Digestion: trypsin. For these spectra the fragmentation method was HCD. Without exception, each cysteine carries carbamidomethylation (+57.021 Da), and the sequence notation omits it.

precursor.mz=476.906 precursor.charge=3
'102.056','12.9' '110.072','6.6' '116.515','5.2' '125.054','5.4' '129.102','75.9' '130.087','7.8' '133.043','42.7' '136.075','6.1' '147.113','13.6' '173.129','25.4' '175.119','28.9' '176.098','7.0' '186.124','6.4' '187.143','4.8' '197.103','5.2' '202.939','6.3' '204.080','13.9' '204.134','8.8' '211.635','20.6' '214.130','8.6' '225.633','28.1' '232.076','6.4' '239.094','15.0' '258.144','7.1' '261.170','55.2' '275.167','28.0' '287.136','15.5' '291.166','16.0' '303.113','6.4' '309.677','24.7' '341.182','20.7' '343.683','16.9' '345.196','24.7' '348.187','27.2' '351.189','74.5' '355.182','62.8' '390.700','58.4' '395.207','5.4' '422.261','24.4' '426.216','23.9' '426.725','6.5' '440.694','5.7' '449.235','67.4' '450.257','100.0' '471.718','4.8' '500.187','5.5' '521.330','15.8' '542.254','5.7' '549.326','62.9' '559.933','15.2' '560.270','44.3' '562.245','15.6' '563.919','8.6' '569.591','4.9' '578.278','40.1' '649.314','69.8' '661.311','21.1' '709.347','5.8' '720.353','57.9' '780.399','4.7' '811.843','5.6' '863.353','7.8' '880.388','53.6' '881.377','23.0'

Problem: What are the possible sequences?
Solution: GRHVVCAAETGSGK 99%

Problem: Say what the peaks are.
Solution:
450.257  b4+
129.102  y1-H2O+
351.189  b3+
649.314  y7+
449.235  y5+
549.326  b5+
355.182  b6++
390.700  b7++
720.353  y8+
880.388  y9+
560.270  y6-H2O+
133.043  imm C(cam)
578.278  y6+
225.633  b4++
275.167  b5++
348.187  y4+
422.261  a4+
426.216  b8++
291.166  y3+
521.330  a5+
204.080  int CA-CO
147.113  y1+
102.056  imm E
204.134  y2+
214.130  b2+
863.353  y9-NH3+
130.087  y1-NH3+
176.098  b3++
110.072  imm H
303.113  int CAA
186.124  y2-H2O+
232.076  int CA
440.694  y9++
197.103  b2-NH3+
780.399  b7+

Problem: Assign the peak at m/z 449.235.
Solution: The ion at m/z 449.235 is y5+, corresponding to the last 5 residues (TGSGK), charge 1+.

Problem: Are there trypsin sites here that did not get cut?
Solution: Number missed: 1, directly after R2.

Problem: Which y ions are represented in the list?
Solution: y1, y2, y3, y4, y5, y6, y7, y8 and y9.

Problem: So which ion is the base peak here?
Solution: The peak at m/z 450.257 is assigned to b4+, which represents the first 4 residues (GRHV), charge 1+.